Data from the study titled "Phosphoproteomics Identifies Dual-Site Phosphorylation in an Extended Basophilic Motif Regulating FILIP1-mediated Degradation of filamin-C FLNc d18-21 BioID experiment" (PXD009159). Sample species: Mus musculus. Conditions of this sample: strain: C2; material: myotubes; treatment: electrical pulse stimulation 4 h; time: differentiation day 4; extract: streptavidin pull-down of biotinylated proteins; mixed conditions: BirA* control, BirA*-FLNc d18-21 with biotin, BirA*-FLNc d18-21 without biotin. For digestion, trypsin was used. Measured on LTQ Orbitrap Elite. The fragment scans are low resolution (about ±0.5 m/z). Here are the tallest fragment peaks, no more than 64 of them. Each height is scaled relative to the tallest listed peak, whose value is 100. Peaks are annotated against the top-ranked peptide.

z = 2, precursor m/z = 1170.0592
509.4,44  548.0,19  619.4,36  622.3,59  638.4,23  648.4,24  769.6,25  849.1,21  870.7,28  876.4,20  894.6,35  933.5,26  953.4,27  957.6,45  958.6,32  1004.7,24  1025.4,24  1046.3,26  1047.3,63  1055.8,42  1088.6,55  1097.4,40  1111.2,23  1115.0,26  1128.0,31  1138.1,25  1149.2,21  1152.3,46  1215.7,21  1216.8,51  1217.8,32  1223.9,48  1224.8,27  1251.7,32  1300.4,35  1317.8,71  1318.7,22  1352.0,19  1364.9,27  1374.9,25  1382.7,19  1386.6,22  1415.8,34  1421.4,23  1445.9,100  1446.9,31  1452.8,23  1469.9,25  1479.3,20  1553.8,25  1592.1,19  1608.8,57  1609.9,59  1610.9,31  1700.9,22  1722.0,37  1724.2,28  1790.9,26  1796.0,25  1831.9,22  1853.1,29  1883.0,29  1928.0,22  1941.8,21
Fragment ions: 509.4 -> y4, 622.3 -> y5, 769.6 -> y6, 870.7 -> y7, 876.4 -> b7-H2O, 894.6 -> b7, 957.6 -> y8, 958.6 -> y8 M+1, 1004.7 -> b8-H2O, 1055.8 -> y17++, 1088.6 -> y9, 1216.8 -> y10, 1217.8 -> y10 M+1, 1251.7 -> b10, 1317.8 -> y11, 1318.7 -> y11 M+1, 1382.7 -> b11, 1445.9 -> y12, 1446.9 -> y12 M+1, 1452.8 -> b12-NH3, 1469.9 -> b12, 1553.8 -> b13-NH3, 1608.8 -> y13, 1609.9 -> y13 M+1, 1700.9 -> b14-NH3, 1722.0 -> y14, 1853.1 -> y15
Top hit: TQQEMLYQTQMSTFIQEPK(+8.01)
Probability correct: 99%
PTMs: a heavy SILAC label on K19; Monoisotopic mass: 2338.1065 Da; Error: -1.1 ppm; Cleavages seen: 13 of 18; Taxon: Mus musculus; Precursor neutral mass: 2338.104 Da; Order taken from the database: T1-Q2, Q3-E4, Q16-K19